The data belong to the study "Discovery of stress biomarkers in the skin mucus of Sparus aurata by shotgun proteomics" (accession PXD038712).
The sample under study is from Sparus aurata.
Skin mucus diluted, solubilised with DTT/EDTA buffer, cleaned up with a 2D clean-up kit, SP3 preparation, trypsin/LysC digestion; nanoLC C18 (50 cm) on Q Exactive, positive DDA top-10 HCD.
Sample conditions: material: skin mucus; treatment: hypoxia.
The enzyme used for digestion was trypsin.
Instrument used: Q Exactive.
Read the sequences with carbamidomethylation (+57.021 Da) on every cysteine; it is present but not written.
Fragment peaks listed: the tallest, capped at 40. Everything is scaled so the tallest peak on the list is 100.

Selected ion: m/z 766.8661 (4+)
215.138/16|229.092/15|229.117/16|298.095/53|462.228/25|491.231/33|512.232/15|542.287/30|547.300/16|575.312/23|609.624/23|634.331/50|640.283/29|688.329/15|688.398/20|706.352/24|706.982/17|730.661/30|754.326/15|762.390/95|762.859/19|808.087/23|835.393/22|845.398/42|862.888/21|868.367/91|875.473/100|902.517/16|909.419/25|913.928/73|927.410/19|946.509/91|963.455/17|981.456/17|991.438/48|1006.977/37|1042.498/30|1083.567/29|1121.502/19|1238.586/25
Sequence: HCQTLGGNLASVHSFDEQHAIQSMIQR (confidence 0.99)
Theoretical neutral mass: 3063.4403 Da
Precursor error: -1.6 ppm
Share of listed intensity explained: 83%
Cleavages seen: 17 of 26
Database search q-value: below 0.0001
Order taken from the database: H1-C2, Q3-L5, S14-D16, M24-R27
Peak labels:
215.138  int(TL)
229.092  int(GGN)
298.095  b2
491.231  b9++
542.287  y9++
547.300  y4
609.624  y15+++
634.331  y5
640.283  b5
688.329  b13++
706.982  b19+++
730.661  b20+++
754.326  b7
762.390  y6
845.398  y14++
862.888  b16++
868.367  b8
875.473  y7
913.928  y15++
927.410  b17++
946.509  y8
963.455  y16++
981.456  b9
991.438  b18++
1006.977  y17++
1042.498  y18++
1083.567  y9
1121.502  b11-H2O
1238.586  b12